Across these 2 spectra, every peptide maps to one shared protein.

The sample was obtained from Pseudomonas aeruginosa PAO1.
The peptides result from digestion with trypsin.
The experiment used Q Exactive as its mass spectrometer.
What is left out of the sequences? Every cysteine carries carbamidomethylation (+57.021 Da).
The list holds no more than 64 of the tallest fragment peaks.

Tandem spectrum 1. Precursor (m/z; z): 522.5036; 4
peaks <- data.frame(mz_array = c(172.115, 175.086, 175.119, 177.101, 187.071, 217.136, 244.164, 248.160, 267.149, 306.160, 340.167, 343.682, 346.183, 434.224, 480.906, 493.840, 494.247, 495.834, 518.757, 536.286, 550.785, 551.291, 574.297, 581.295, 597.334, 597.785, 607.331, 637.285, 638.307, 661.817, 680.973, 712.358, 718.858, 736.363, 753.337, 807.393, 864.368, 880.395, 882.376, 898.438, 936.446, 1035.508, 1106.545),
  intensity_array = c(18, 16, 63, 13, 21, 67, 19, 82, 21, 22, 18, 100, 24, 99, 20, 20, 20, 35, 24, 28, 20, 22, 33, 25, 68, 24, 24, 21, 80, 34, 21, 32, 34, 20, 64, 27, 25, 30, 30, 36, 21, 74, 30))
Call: VGDEVHVALDAVEDGFGETK (99%)
Identified fragments:
y_2: 248.160
y_4: 434.224
y_5: 581.295
y_6: 638.307
y_7: 753.337
y_8: 882.376
b_6: 637.285
b_7: 736.363
b_8: 807.393
b_10: 1035.508
b_11: 1106.545
y_8-H2O: 864.368

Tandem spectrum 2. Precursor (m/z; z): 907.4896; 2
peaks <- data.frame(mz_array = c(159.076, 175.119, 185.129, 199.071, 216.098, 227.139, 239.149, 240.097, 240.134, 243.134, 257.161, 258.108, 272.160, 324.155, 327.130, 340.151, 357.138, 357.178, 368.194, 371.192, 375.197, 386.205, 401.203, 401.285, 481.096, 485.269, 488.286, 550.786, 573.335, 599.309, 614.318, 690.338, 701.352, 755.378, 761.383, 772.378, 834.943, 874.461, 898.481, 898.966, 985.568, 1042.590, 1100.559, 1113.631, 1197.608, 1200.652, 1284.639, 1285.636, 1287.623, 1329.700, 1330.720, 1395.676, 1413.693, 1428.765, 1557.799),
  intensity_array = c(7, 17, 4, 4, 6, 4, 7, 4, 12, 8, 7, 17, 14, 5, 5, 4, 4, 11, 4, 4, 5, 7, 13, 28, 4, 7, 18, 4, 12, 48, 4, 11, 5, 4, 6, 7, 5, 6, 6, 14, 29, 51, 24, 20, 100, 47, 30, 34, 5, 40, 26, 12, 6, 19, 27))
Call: KQEVESAGPTTIGDLIR (99%)
Identified fragments:
y_1: 175.119
y_3: 401.285
y_5: 573.335
y_9: 985.568
y_10: 1042.590
y_11: 1113.631
y_12: 1200.652
y_13: 1329.700
y_14: 1428.765
y_15: 1557.799
b_2: 257.161
b_3: 386.205
b_4: 485.269
b_5: 614.318
b_6: 701.352
b_7: 772.378
b_14: 1413.693
b_2-H2O: 239.149
b_2-NH3: 240.134
b_3-H2O: 368.194
b_14-H2O: 1395.676
b_15-NH3++: 755.378
prec-H2O++: 898.481
prec-NH3++: 898.966
internal SAG: 216.098
internal QE-H2O: 240.097
internal QE: 258.108
internal QEV: 357.178
Probable co-eluting peptide: SALEQSPPELASDIAER/2 at m/z 906.95, with b_2 159.076, b_3 272.160, y_3 375.197, b_4 401.203, y_4 488.286, y_6 690.338, y_7 761.383, y_8 874.461, y_10 1100.559, y_11 1197.608, y_12 1284.639

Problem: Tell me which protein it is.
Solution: Small ribosomal subunit protein bS1 (rpsA, Q9HZ71).

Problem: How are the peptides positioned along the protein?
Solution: VGDEVHVALDAVEDGFGETK (64-83), KQEVESAGPTTIGDLIR (536-552).

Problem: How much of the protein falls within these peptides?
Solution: Coverage by residue: 37 of 559 (7%).